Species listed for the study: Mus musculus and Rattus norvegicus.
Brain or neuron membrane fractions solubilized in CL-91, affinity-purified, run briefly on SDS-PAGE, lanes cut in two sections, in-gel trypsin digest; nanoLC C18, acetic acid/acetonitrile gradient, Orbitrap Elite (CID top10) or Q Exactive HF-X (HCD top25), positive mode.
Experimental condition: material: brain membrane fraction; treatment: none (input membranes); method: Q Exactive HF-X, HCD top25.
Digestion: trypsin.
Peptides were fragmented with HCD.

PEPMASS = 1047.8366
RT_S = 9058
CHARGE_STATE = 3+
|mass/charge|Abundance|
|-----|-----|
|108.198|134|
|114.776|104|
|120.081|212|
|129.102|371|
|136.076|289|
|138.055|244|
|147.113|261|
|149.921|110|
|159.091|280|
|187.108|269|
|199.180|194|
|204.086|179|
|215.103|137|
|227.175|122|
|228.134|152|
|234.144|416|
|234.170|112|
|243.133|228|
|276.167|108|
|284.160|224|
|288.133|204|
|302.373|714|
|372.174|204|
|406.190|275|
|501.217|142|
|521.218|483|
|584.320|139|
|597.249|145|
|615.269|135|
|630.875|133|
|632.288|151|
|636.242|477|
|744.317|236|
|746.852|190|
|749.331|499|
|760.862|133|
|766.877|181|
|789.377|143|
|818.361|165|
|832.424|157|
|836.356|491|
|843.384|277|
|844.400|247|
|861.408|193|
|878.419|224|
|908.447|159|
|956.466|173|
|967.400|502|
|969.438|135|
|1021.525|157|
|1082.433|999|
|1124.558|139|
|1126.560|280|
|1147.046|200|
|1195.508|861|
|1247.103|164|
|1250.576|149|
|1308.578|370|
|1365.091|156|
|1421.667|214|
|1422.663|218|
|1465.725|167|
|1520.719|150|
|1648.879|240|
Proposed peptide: STIENSFVGWELEEVLLLDMSLDDGDSK
Estimated probability: 0.99
PTMs: none
Elemental formula: C137H213N31O51S
Share of listed intensity explained: 60%
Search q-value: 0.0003
Peaks accounted for: 120.081 -> Imm-F, 129.102 -> y1-18, 147.113 -> y1, 159.091 -> Imm-W, 199.180 -> internal LL-28, 227.175 -> internal LL, 234.144 -> y2, 243.133 -> internal IE, 284.160 -> b3-18, 372.174 -> internal ELE, 406.190 -> y4, 501.217 -> internal ELEE, 521.218 -> y5, 615.269 -> b6-17, 632.288 -> b6, 636.242 -> y6, 749.331 -> y7, 760.862 -> y14^2, 818.361 -> y8-18, 836.356 -> y8, 861.408 -> b8-17, 878.419 -> b8, 967.400 -> y9, 1082.433 -> y10, 1195.508 -> y11, 1247.103 -> y22-17^2, 1250.576 -> b11, 1308.578 -> y12, 1421.667 -> y13, 1422.663 -> y13 M+1, 1520.719 -> y14